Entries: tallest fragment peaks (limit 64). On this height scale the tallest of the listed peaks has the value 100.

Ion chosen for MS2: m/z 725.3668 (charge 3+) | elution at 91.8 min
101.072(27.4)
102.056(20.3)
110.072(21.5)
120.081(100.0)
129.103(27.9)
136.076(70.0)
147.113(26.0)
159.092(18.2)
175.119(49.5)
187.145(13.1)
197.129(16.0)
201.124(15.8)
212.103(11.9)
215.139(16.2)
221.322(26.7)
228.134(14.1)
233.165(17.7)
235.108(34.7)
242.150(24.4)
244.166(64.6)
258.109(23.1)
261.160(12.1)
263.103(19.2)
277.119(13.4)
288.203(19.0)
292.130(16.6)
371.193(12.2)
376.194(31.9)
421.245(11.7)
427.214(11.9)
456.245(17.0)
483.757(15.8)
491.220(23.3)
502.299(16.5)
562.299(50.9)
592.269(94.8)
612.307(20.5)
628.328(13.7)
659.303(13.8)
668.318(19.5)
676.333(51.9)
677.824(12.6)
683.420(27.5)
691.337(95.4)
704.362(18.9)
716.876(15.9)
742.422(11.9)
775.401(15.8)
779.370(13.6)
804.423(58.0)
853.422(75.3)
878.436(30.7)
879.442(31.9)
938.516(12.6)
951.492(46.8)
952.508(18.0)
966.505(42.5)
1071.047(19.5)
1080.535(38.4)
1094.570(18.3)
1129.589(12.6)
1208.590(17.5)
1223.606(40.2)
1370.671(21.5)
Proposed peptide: REYLYQLQEFLVTDNSR (very high, 99%)
Precursor mass error: -0.8 ppm
Cleavages seen: 11 of 16
Source protein: Serine/threonine-protein phosphatase 4 regulatory subunit 1 (PPP4R1, Q8TF05)
Matched peaks: [(101.072, "imm. Q"), (102.056, "imm. E"), (120.081, "imm. F"), (136.076, "imm. Y"), (175.119, "y_1"), (201.124, "int(VT)"), (233.165, "int(FL-CO)"), (242.150, "int(QL)"), (258.109, "int(QE)"), (261.160, "int(FL)"), (277.119, "int(EF)"), (292.130, "int(YQ)"), (371.193, "int(LQE)"), (376.194, "y_3"), (427.214, "b_6++"), (483.757, "b_7++"), (491.220, "y_4"), (562.299, "b_4"), (592.269, "y_5"), (612.307, "b_9++"), (691.337, "y_6"), (804.423, "y_7"), (853.422, "b_6"), (938.516, "a_7"), (951.492, "y_8"), (966.505, "b_7"), (1080.535, "y_9"), (1094.570, "b_8"), (1208.590, "y_10"), (1223.606, "b_9"), (1370.671, "b_10")]

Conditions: Taxonomy: Homo sapiens. Conditions of this sample: material: bladder tissue; method: LC-MS/MS, Q Exactive HF. Digestion was done with trypsin. Acquired with HCD fragmentation.